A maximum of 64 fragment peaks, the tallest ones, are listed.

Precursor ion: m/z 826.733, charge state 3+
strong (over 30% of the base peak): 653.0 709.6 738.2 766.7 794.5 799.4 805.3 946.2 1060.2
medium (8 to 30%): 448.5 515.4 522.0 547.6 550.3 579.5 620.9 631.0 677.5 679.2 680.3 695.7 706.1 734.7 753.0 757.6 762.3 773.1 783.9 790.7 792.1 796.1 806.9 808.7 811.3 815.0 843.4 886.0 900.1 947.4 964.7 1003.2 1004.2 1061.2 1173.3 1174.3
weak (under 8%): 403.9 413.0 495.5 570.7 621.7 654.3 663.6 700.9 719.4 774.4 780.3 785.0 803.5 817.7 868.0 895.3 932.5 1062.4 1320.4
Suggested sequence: not identified

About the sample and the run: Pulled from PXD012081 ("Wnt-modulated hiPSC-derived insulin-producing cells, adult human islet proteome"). The origin of the sample is Homo sapiens. Proteins were subjected to digestion with trypsin. Note that the data were acquired on Orbitrap Fusion with CID fragmentation. Fragment masses are of low resolution, good to about 0.5 m/z.